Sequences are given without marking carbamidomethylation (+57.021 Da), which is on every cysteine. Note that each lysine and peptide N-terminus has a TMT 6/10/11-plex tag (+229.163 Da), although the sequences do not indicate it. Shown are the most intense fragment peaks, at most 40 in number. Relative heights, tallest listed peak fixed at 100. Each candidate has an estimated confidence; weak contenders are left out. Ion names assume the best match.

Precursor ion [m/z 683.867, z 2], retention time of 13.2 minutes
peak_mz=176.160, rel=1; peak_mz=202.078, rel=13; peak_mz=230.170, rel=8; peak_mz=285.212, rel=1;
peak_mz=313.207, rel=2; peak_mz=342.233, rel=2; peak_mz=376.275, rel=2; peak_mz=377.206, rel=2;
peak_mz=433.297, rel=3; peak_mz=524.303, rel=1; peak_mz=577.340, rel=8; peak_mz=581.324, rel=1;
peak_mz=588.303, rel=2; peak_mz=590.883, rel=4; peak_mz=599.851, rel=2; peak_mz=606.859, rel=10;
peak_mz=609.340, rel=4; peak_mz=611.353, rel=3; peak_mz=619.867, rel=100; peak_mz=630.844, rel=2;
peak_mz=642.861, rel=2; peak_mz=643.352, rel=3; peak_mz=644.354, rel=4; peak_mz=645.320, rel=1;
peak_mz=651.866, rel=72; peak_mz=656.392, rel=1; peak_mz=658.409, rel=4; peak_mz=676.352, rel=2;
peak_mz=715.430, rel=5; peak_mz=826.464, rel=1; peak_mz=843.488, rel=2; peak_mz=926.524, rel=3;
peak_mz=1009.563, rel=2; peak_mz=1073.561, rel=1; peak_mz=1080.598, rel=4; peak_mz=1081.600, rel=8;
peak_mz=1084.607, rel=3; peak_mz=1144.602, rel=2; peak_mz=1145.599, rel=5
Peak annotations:
ion	m/z
whole tag	230.170
y1	376.275
b1	377.206
y2	433.297
b3-CH4SO	588.303
b4-CH4SO	645.320
precursor-CH4SO^2+	651.866
y4	658.409
y5	715.430
y6-NH3	826.464
y6	843.488
y7-CH4SO	926.524
Candidate: M(+15.99)M(+15.99)QGPQGK
ID confidence: 90%
Other possibilities: -
PTMs: oxidation on M1 and oxidation on M2
Molecular formula: C51[13C]8H101N13[15N]2O17S2
Theoretical neutral mass: 1365.7150 Da
Explained intensity: 35%
Cleavages seen: 6 of 7
Precursor neutral mass: 1365.719 Da

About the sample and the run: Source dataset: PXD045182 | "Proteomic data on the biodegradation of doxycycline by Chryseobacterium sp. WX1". Sample species: Chryseobacterium sp. P567. The sample: strain: WX1; material: cells; time: 24 h; medium: doxycycline degradation medium. The enzyme used for digestion was trypsin. Mass spectrometer: Orbitrap Exploris 480. Fragmentation method: HCD.